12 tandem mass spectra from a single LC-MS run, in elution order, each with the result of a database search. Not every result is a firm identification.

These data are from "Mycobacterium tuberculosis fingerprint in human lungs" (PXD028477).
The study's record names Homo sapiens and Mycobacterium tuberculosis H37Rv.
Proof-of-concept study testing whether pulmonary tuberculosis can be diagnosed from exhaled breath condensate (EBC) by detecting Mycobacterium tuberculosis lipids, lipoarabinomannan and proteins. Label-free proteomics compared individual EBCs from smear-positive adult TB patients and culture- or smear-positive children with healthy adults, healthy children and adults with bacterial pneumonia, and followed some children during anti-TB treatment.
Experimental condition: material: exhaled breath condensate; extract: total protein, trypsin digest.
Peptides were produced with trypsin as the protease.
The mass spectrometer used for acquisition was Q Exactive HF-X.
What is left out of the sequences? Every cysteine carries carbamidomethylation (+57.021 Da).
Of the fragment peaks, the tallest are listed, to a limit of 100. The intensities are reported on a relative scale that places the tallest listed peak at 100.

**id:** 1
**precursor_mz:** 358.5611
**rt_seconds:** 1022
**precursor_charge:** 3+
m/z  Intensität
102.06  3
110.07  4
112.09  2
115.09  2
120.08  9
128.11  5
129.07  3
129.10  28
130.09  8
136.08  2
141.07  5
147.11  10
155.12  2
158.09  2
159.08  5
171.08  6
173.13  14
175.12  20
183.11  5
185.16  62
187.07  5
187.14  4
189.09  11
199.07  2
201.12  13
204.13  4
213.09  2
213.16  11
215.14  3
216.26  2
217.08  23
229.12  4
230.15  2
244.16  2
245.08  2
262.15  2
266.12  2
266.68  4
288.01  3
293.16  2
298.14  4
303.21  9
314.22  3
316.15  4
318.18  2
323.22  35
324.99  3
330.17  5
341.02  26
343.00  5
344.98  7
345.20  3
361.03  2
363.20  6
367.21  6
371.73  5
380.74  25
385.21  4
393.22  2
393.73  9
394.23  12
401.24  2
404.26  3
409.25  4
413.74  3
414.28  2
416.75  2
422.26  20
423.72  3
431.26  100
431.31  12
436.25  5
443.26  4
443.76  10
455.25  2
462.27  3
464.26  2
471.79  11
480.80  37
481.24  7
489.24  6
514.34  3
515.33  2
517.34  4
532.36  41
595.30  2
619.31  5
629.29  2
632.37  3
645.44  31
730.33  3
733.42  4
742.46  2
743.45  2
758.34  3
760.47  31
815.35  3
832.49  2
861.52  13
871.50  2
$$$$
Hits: {"SLLELSKKR": "weak, 40%"}
Ion assignments: 175.12 (y1) | 303.21 (y2) | 431.31 (y3) | 760.47 (y6) | 380.74 (y6 2+) | 201.12 (b2) | 158.09 (y1-NH3) | 414.28 (y3-NH3) | 742.46 (y6-H2O) | 743.45 (y6-NH3) | 371.73 (y6-H2O 2+) | 183.11 (b2-H2O) | 173.13 (a2) | 102.06 (imm. E) | 112.09 (imm. R-NH3)

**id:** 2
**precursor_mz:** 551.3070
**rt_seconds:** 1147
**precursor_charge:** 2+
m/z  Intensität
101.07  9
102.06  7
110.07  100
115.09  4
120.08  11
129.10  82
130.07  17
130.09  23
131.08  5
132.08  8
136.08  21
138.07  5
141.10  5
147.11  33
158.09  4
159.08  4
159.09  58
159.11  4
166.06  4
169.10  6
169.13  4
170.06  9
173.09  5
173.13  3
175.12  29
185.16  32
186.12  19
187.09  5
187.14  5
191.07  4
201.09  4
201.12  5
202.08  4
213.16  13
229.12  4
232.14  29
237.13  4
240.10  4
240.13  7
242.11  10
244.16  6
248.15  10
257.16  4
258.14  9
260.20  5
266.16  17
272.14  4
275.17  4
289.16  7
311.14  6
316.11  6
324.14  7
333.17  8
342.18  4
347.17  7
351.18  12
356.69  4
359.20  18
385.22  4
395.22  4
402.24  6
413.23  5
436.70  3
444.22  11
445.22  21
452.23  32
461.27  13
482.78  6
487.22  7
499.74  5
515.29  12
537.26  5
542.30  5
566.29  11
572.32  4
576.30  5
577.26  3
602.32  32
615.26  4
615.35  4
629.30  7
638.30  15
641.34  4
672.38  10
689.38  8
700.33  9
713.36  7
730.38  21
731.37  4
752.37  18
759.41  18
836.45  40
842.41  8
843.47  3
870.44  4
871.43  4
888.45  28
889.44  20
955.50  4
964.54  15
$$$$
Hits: {"HKFLDSNIK": "very strong, 99%"}
Modified residues: none
Chemical formula: C50H80N14O14
Calculated monoisotopic mass: 1100.5978 Da
Residues the ladder does not order: S6-N7
Ion assignments: 147.11 (y1) | 260.20 (y2) | 461.27 (y4) | 576.30 (y5) | 689.38 (y6) | 836.45 (y7) | 964.54 (y8) | 482.78 (y8 2+) | 266.16 (b2) | 413.23 (b3) | 641.34 (b5) | 842.41 (b7) | 955.50 (b8) | 129.10 (y1-H2O) | 130.09 (y1-NH3) | 248.15 (b2-H2O) | 395.22 (b3-H2O) | 542.30 (prec-H2O 2+) | 110.07 (imm. H) | 120.08 (imm. F)

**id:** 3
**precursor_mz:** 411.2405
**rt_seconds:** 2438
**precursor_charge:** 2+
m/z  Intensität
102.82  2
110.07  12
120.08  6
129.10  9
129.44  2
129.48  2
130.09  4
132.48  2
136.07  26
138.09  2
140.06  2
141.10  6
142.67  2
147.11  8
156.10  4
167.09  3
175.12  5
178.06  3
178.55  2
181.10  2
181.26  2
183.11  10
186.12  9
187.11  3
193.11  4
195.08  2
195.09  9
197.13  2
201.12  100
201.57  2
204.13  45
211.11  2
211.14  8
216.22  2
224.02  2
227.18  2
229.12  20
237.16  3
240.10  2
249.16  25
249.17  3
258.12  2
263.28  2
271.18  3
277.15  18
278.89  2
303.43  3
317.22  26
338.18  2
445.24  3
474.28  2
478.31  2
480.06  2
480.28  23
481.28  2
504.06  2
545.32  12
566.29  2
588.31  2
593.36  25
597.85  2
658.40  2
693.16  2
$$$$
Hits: {"DLLYIGK": "strong, 90%"}
Modified residues: none
Chemical formula: C39H64N8O11
Calculated monoisotopic mass: 820.4695 Da
Residues the ladder does not order: D1-L2
Ion assignments: 147.11 (y1) | 204.13 (y2) | 317.22 (y3) | 480.28 (y4) | 593.36 (y5) | 229.12 (b2) | 129.10 (y1-H2O) | 130.09 (y1-NH3) | 186.12 (y2-H2O) | 187.11 (y2-NH3) | 211.11 (b2-H2O) | 201.12 (a2) | 227.18 (int(LL)) | 249.16 (int(LY-CO)) | 277.15 (int(LY)) | 136.07 (imm. Y)

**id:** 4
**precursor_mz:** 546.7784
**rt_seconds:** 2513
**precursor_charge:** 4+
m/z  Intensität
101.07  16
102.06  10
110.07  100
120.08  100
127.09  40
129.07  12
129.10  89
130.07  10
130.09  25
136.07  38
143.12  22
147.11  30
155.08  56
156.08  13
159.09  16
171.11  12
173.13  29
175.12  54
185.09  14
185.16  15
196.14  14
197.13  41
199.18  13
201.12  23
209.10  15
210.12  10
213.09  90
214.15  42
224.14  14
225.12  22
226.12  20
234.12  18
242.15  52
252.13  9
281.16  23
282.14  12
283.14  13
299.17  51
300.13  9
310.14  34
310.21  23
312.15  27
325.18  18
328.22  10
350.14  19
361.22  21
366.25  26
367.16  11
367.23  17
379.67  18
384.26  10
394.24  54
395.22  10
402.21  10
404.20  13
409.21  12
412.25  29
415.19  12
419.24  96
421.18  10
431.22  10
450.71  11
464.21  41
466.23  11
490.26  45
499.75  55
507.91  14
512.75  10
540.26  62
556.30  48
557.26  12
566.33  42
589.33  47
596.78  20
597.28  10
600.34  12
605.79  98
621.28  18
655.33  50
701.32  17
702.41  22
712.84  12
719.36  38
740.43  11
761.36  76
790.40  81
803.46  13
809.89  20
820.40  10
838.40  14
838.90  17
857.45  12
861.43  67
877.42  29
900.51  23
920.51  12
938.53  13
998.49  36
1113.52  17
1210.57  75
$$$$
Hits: {"QLGLPGPPDVPDHAAYHPFR": "very strong, 99%"}
Modified residues: none
Chemical formula: C101H146N28O27
Calculated monoisotopic mass: 2183.0912 Da
Residues the ladder does not order: Q1-L2, P18-F19
Ion assignments: 175.12 (y1) | 419.24 (y3) | 210.12 (y3 2+) | 556.30 (y4) | 719.36 (y5) | 790.40 (y6) | 861.43 (y7) | 431.22 (y7 2+) | 998.49 (y8) | 499.75 (y8 2+) | 1113.52 (y9) | 557.26 (y9 2+) | 1210.57 (y10) | 605.79 (y10 2+) | 404.20 (y10 3+) | 655.33 (y11 2+) | 712.84 (y12 2+) | 761.36 (y13 2+) | 507.91 (y13 3+) | 809.89 (y14 2+) | 540.26 (y14 3+) | 838.40 (y15 2+) | 242.15 (b2) | 299.17 (b3) | 412.25 (b4) | 566.33 (b6) | 402.21 (y3-NH3) | 596.78 (y10-H2O 2+) | 597.28 (y10-NH3 2+) | 224.14 (b2-H2O) | 225.12 (b2-NH3) | 281.16 (b3-H2O) | 282.14 (b3-NH3) | 394.24 (b4-H2O) | 857.45 (b9-H2O) | 101.07 (a1) | 214.15 (a2) | 384.26 (a4) | 127.09 (int(PG-CO)) | 143.12 (int(LG-CO)) | 155.08 (int(PG)) | 171.11 (int(LG)) | 185.09 (int(PD-CO)) | 197.13 (int(VP)) | 209.10 (int(HA)) | 213.09 (int(PD)) | 252.13 (int(PGP)) | 310.14 (int(PPD)) | 312.15 (int(PDV)) | 325.18 (int(GLPG)) | 350.14 (int(PDH)) | 367.16 (int(GPPD)) | 409.21 (int(PPDV)) | 421.18 (int(PDHA)) | 464.21 (int(PGPPD)) | 621.28 (int(PPDVPD)) | 110.07 (imm. H) | 120.08 (imm. F) | 136.07 (imm. Y) | 838.90 (y15 2+ 13C)

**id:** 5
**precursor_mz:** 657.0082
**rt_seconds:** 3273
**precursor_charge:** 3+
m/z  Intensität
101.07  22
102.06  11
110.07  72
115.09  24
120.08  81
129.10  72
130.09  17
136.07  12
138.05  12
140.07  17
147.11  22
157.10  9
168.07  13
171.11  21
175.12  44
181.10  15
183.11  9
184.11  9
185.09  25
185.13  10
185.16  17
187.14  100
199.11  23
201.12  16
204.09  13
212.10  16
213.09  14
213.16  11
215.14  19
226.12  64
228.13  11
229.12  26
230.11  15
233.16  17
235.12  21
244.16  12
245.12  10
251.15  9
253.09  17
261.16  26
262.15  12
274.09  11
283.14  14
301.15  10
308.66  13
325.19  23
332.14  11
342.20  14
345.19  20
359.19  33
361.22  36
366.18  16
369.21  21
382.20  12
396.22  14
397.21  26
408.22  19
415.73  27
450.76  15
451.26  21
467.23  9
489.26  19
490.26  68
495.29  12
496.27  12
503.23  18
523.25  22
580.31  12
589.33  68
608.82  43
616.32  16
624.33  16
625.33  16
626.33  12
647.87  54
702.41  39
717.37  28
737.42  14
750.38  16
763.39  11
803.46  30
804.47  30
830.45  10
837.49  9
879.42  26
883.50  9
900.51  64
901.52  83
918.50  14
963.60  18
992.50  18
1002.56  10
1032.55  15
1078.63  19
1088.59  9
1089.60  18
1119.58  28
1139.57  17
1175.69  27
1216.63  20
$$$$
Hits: {"TIHDLHLFIENIDFNK": "very strong, 99%"}
Modified residues: none
Chemical formula: C91H137N23O26
Calculated monoisotopic mass: 1968.0105 Da
Residues the ladder does not order: T1-I2, H3-D4, N11-I12
Ion assignments: 147.11 (y1) | 261.16 (y2) | 408.22 (y3) | 523.25 (y4) | 750.38 (y6) | 879.42 (y7) | 992.50 (y8) | 1139.57 (y9) | 215.14 (b2) | 467.23 (b4) | 580.31 (b5) | 717.37 (b6) | 359.19 (b6 2+) | 830.45 (b7) | 415.73 (b7 2+) | 489.26 (b8 2+) | 129.10 (y1-H2O) | 130.09 (y1-NH3) | 187.14 (a2) | 366.18 (int(IHD)) | 503.23 (int(HDLH)) | 102.06 (imm. E) | 110.07 (imm. H) | 120.08 (imm. F)

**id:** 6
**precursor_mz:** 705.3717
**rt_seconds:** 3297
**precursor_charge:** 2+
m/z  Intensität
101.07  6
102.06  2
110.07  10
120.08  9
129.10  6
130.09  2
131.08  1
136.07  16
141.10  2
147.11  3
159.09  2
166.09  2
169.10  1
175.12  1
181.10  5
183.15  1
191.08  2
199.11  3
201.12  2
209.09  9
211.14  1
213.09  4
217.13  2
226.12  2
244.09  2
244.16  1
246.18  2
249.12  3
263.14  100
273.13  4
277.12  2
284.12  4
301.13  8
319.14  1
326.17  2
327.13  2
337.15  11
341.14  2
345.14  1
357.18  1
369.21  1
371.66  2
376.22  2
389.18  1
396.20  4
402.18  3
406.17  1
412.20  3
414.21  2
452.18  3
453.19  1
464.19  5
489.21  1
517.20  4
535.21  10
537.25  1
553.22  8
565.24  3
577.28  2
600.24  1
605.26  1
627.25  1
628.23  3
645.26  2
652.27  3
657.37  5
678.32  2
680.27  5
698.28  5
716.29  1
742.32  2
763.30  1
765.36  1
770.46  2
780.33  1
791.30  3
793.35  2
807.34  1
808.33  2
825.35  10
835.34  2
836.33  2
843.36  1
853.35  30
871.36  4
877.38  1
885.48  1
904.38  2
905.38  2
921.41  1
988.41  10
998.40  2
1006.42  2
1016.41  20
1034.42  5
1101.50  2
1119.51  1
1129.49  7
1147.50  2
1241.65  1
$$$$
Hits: {"APDLQDLPWQVK": "strong, 90%"}
Modified residues: none
Chemical formula: C65H100N16O19
Calculated monoisotopic mass: 1408.7351 Da
Residues the ladder does not order: A1-P2, L4-Q5, P8-Q10
Ion assignments: 147.11 (y1) | 246.18 (y2) | 657.37 (y5) | 770.46 (y6) | 885.48 (y7) | 1241.65 (y10) | 169.10 (b2) | 284.12 (b3) | 129.10 (y1-H2O) | 130.09 (y1-NH3) | 141.10 (a2) | 101.07 (imm. Q) | 159.09 (imm. W)

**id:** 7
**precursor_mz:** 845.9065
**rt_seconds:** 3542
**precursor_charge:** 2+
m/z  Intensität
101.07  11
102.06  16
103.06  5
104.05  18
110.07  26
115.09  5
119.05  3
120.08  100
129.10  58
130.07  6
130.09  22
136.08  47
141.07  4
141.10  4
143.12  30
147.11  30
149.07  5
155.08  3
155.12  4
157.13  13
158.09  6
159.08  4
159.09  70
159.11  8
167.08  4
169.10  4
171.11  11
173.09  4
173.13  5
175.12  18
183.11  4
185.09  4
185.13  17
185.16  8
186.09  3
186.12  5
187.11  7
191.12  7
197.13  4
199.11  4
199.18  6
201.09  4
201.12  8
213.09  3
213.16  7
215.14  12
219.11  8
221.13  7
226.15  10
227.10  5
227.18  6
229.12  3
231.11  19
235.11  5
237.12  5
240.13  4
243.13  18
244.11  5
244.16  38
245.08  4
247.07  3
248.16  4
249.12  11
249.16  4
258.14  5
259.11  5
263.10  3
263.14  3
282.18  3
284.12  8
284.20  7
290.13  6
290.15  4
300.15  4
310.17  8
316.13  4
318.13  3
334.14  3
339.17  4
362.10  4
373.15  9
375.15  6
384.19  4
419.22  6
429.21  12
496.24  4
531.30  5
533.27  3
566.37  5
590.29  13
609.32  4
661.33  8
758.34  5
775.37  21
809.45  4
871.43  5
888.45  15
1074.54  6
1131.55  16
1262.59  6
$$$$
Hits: {"LEWMGWINAGNGNTK": "very strong, 99%"}
Modified residues: none
Chemical formula: C75H111N21O22S
Calculated monoisotopic mass: 1689.7933 Da
Residues the ladder does not order: L1-E2, G12-N13
Ion assignments: 147.11 (y1) | 248.16 (y2) | 419.22 (y4) | 533.27 (y5) | 590.29 (y6) | 661.33 (y7) | 775.37 (y8) | 888.45 (y9) | 1074.54 (y10) | 1131.55 (y11) | 1262.59 (y12) | 243.13 (b2) | 429.21 (b3) | 129.10 (y1-H2O) | 130.09 (y1-NH3) | 758.34 (y8-NH3) | 871.43 (y9-NH3) | 215.14 (a2) | 375.15 (int(WMG)) | 102.06 (imm. E) | 104.05 (imm. M) | 159.09 (imm. W)

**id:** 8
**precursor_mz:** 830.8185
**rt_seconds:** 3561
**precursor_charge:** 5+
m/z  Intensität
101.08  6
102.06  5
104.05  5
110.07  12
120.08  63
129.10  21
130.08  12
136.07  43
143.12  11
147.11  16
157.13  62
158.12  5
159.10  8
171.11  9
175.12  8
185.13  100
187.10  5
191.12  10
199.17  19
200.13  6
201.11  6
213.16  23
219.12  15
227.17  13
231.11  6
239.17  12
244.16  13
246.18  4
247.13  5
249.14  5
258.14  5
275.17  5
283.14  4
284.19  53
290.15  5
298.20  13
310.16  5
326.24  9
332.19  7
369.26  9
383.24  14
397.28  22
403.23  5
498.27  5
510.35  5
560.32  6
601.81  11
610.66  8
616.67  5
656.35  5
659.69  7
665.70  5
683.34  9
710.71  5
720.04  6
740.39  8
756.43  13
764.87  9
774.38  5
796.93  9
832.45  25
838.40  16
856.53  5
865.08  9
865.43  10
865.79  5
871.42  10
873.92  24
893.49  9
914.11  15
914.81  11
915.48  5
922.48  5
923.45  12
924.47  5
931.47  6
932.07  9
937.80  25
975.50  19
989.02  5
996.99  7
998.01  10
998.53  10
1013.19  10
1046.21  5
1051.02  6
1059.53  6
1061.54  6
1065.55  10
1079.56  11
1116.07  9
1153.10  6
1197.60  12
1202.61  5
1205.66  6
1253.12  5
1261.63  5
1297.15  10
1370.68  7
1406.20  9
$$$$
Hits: {"RTLTSVSVFVDHHLAPSFYFVAFYYHGDHPVANSLR": "very strong, 99%"}
Modified residues: none
Chemical formula: C195H277N51O51
Calculated monoisotopic mass: 4149.0650 Da
Residues the ladder does not order: R1-D11, P16-S17, G27-D28, P30-V31, A32-L35
Ion assignments: 175.12 (y1) | 560.32 (y5) | 756.43 (y7) | 893.49 (y8) | 1065.55 (y10) | 1202.61 (y11) | 601.81 (y11 2+) | 683.34 (y12 2+) | 764.87 (y13 2+) | 838.40 (y14 2+) | 873.92 (y15 2+) | 923.45 (y16 2+) | 996.99 (y17 2+) | 1205.66 (b11) | 740.39 (b13 2+) | 796.93 (b14 2+) | 832.45 (b15 2+) | 616.67 (b17 3+) | 998.01 (b18 2+) | 1079.56 (b19 2+) | 720.04 (b19 3+) | 1153.10 (b20 2+) | 1197.60 (b31 3+) | 915.48 (b17-H2O 2+) | 989.02 (b18-H2O 2+) | 110.07 (imm. H) | 120.08 (imm. F) | 136.07 (imm. Y)

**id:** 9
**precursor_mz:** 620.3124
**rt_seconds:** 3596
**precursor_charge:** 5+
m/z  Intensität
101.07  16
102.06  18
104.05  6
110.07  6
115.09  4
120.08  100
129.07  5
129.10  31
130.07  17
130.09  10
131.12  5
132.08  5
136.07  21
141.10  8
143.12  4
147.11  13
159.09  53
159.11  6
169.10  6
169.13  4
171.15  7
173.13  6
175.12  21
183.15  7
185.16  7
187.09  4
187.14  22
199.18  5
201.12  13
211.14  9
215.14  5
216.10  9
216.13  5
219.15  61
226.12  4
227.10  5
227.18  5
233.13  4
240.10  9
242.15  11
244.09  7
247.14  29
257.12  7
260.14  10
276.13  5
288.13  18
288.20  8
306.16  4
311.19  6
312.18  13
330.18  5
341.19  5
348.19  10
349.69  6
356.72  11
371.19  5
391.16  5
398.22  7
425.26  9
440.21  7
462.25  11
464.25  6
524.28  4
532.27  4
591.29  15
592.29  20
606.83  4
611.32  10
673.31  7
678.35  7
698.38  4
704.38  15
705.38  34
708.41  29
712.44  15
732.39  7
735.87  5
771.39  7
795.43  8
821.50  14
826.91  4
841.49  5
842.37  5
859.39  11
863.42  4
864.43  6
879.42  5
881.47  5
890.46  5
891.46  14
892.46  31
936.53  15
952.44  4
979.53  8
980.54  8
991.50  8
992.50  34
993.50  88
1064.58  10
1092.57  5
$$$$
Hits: {"LQETSNWLLSQQQADGSFQDLSPVIHR": "very strong, 99%"}
Modified residues: none
Chemical formula: C135H209N39O45
Calculated monoisotopic mass: 3096.5265 Da
Residues the ladder does not order: L1-Q2, T4-N6, L8-Q13, G16-F18, P23-V24
Ion assignments: 175.12 (y1) | 312.18 (y2) | 425.26 (y3) | 311.19 (y5 2+) | 708.41 (y6) | 821.50 (y7) | 936.53 (y8) | 1064.58 (y9) | 678.35 (y12 2+) | 735.87 (y13 2+) | 771.39 (y14 2+) | 242.15 (b2) | 371.19 (b3) | 673.31 (b6) | 859.39 (b7) | 524.28 (y9-NH3 2+) | 826.91 (y15-NH3 2+) | 842.37 (b7-NH3) | 244.09 (int(ADG)) | 391.16 (int(FQD)) | 101.07 (imm. Q) | 102.06 (imm. E) | 110.07 (imm. H) | 120.08 (imm. F) | 159.09 (imm. W)
Another precursor seems to contribute: FVTWIEGVMR, charge 2, m/z 619.33; its peaks: 247.14 (b2) | 306.16 (y2) | 348.19 (b3) | 462.25 (y4) | 591.29 (y5) | 704.38 (y6) | 890.46 (y7) | 991.50 (y8)

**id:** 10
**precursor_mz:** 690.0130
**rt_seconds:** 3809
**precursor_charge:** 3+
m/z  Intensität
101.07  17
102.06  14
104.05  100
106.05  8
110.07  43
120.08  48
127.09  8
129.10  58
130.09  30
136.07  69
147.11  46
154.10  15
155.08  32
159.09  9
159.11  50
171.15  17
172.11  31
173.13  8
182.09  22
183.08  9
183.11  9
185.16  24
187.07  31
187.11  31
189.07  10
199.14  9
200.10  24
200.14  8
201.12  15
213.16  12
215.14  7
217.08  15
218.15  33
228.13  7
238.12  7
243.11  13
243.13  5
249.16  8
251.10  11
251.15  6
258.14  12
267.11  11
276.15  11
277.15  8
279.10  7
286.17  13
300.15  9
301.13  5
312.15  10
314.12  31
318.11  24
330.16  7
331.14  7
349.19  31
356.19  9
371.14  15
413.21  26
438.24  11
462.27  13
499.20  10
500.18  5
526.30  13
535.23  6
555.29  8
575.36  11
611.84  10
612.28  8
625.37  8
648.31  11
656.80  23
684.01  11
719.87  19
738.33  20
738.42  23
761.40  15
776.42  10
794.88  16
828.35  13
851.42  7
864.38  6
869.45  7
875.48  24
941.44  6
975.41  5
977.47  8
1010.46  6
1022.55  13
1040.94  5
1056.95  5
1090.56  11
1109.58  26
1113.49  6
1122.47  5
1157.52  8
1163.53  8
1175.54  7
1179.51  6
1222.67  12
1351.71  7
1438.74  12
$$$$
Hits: {"QAMGELSELSFHYLIMAK": "very strong, 99%"}
Modified residues: none
Chemical formula: C93H146N22O27S2
Calculated monoisotopic mass: 2067.0169 Da
Residues the ladder does not order: Q1-A2, G4-E5
Ion assignments: 147.11 (y1) | 218.15 (y2) | 349.19 (y3) | 462.27 (y4) | 575.36 (y5) | 738.42 (y6) | 875.48 (y7) | 438.24 (y7 2+) | 1022.55 (y8) | 1109.58 (y9) | 555.29 (y9 2+) | 1222.67 (y10) | 611.84 (y10 2+) | 1351.71 (y11) | 1438.74 (y12) | 719.87 (y12 2+) | 776.42 (y13 2+) | 869.45 (y15 2+) | 200.10 (b2) | 331.14 (b3) | 129.10 (y1-H2O) | 130.09 (y1-NH3) | 200.14 (y2-H2O) | 201.12 (y2-NH3) | 182.09 (b2-H2O) | 183.08 (b2-NH3) | 314.12 (b3-NH3) | 371.14 (b4-NH3) | 499.20 (b5-H2O) | 500.18 (b5-NH3) | 612.28 (b6-H2O) | 828.35 (b8-H2O) | 941.44 (b9-H2O) | 1175.54 (b11-H2O) | 656.80 (b12-H2O 2+) | 738.33 (b13-H2O 2+) | 794.88 (b14-H2O 2+) | 851.42 (b15-H2O 2+) | 101.07 (a1) | 172.11 (a2) | 684.01 (prec-H2O 3+) | 187.07 (int(GE)) | 189.07 (int(MG)) | 215.14 (int(EL-CO)) | 217.08 (int(SE)) | 243.13 (int(EL)) | 249.16 (int(YL-CO)) | 277.15 (int(YL)) | 300.15 (int(GEL)) | 301.13 (int(HY)) | 312.15 (int(ELS-H2O)) | 318.11 (int(MGE)) | 330.16 (int(ELS)) | 535.23 (int(SFHY)) | 102.06 (imm. E) | 104.05 (imm. M) | 110.07 (imm. H) | 120.08 (imm. F) | 136.07 (imm. Y)

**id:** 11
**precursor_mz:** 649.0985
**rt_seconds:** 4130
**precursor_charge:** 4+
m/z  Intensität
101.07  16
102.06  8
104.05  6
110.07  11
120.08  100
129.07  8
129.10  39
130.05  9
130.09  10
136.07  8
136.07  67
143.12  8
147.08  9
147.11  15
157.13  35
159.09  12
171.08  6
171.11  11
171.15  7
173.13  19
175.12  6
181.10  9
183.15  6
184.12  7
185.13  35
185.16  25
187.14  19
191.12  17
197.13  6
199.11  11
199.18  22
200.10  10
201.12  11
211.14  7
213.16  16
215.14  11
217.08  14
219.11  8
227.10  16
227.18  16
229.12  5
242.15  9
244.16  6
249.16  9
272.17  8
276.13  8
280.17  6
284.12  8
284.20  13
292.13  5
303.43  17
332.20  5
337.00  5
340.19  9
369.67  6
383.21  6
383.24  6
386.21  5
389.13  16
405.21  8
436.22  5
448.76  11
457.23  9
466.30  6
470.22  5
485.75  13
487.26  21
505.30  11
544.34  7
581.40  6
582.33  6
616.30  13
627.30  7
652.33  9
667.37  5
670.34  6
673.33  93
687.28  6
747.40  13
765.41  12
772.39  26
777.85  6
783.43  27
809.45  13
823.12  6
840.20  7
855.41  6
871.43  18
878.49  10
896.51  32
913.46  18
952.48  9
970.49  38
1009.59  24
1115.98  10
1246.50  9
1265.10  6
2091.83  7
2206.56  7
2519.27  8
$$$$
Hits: {"LPEGSVSLIILLTDGDPTVGETNPR": "very strong, 99%"}
Modified residues: none
Chemical formula: C113H189N29O40
Calculated monoisotopic mass: 2592.3647 Da
Residues the ladder does not order: L1-P2, G4-S7, L11-D16, P17-T18
Ion assignments: 175.12 (y1) | 272.17 (y2) | 386.21 (y3) | 487.26 (y4) | 616.30 (y5) | 673.33 (y6) | 772.39 (y7) | 970.49 (y9) | 485.75 (y9 2+) | 211.14 (b2) | 340.19 (b3) | 670.34 (b7) | 783.43 (b8) | 896.51 (b9) | 1009.59 (b10) | 952.48 (y9-H2O) | 652.33 (b7-H2O) | 765.41 (b8-H2O) | 878.49 (b9-H2O) | 183.15 (a2) | 284.12 (int(PEG)) | 389.13 (int(TDGD)) | 470.22 (int(PEGSV)) | 102.06 (imm. E)

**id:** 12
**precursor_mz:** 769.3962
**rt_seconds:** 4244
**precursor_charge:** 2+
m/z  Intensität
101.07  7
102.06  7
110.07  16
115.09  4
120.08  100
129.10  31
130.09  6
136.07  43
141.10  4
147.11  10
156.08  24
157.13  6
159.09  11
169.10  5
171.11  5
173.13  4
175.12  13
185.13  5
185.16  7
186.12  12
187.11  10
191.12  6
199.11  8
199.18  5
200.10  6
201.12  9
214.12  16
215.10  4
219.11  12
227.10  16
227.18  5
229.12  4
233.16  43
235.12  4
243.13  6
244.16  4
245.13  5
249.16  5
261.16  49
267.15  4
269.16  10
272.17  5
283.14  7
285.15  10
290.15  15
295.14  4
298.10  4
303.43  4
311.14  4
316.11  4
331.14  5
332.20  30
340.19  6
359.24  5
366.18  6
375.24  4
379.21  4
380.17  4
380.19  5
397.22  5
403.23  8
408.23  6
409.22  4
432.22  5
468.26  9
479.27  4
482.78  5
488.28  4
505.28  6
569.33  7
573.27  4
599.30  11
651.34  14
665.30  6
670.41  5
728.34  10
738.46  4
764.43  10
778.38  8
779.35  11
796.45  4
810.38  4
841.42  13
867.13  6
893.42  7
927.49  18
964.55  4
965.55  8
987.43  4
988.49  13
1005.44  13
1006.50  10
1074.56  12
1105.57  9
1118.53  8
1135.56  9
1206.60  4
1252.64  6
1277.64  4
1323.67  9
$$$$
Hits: {"LFAAFFLEMAQLH": "very strong, 99%"}
Modified residues: none
Chemical formula: C75H108N16O17S
Calculated monoisotopic mass: 1536.7799 Da
Residues the ladder does not order: L1-F2
Ion assignments: 156.08 (y1) | 269.16 (y2) | 397.22 (y3) | 468.26 (y4) | 599.30 (y5) | 728.34 (y6) | 841.42 (y7) | 988.49 (y8) | 1135.56 (y9) | 1206.60 (y10) | 1277.64 (y11) | 261.16 (b2) | 332.20 (b3) | 403.23 (b4) | 379.21 (y3-H2O) | 380.19 (y3-NH3) | 1118.53 (y9-NH3) | 233.16 (a2) | 375.24 (a4) | 290.15 (int(FAA)) | 331.14 (int(MAQ)) | 366.18 (int(AFF)) | 408.23 (int(FFL)) | 479.27 (int(AFFL)) | 101.07 (imm. Q) | 102.06 (imm. E) | 110.07 (imm. H) | 120.08 (imm. F)